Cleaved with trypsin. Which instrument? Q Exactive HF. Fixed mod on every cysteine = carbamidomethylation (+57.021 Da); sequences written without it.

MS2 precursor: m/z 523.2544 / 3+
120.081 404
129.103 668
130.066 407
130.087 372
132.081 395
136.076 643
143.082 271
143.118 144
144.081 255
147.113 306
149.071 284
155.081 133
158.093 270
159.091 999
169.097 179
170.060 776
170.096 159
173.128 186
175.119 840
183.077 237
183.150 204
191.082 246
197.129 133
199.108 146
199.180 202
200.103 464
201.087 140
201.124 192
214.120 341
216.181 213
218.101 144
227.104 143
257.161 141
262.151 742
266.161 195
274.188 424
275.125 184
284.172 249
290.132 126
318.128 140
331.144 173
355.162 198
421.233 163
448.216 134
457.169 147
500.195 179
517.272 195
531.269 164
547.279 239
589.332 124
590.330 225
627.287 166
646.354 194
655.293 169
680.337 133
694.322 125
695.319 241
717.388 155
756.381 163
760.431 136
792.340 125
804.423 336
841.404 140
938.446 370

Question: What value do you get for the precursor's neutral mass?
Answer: The expression (m/z − 1.00728) × 3 evaluates to 1566.741 Da.

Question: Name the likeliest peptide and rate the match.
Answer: WMAQLPEQYHHK, probability 99%

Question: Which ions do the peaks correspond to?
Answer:
- 147.113: y1
- 284.172: y2
- 421.233: y3
- 841.404: y6
- 938.446: y7
- 318.128: b2
- 129.103: y1-18
- 130.087: y1-17
- 266.161: y2-18
- 695.319: y5-17
- 517.272: y8-18^2
- 500.195: b4-17
- 290.132: a2
- 331.144: int MAQ
- 355.162: int PEQ
- 792.340: int PEQYHH
- 136.076: immonium Y
- 159.091: immonium W
Apparently also in the isolation window: GALSAVVADSR, 2+, precursor 523.29. Ions: y1 175.119, y2 262.151, y4 448.216, y6 646.354, y7 717.388, y8 804.423